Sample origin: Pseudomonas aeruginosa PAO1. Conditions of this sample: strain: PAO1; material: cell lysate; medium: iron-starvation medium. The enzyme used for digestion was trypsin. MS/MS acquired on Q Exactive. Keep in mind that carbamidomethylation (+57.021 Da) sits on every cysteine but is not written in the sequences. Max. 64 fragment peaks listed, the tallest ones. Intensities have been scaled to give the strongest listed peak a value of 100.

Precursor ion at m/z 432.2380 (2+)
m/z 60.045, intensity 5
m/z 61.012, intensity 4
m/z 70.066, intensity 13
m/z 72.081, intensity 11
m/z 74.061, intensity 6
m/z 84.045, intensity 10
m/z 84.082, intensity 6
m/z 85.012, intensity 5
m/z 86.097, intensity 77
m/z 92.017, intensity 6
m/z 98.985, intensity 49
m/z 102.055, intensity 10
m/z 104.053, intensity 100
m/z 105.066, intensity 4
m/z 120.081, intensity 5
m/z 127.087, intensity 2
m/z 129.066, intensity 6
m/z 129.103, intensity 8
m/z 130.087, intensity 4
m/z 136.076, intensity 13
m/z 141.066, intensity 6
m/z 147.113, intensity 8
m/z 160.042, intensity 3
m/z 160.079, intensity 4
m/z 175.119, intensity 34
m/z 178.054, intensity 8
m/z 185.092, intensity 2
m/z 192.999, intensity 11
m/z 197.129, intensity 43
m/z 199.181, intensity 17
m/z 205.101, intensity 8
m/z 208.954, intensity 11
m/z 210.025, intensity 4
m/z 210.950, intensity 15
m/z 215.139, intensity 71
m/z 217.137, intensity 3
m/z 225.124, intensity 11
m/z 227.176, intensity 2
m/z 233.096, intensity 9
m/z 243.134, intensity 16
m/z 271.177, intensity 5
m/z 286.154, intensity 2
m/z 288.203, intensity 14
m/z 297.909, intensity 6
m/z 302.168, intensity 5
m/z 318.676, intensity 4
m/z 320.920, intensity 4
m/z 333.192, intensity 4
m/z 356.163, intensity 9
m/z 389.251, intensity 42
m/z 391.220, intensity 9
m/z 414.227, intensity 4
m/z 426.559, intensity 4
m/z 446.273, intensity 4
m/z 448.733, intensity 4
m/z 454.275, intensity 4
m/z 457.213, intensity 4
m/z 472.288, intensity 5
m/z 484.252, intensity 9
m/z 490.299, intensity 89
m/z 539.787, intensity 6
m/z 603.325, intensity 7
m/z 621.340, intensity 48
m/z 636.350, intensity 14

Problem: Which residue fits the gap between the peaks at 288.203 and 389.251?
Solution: The residue matching the gap of 101.048 is threonine (T), residue mass 101.048.

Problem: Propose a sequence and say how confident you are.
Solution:
1. ELMTTLR, 0.99

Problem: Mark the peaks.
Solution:
immonium M 104.05
y4 490.30
immonium L/I 86.10
a2 215.14
y5 621.34
y3 389.25
y1 175.12
b2 243.13
y2 288.20
b2-H2O 225.12
immonium E-H2O 84.05
a1 102.06
b3-H2O 356.16
internal MT 233.10
internal MT-CO 205.10
y5-H2O 603.33
immonium T 74.06
y5-H2O²⁺ 302.17
y2-NH3 271.18
y4-H2O 472.29
b4-H2O 457.21

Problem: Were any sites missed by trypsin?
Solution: Count: 0.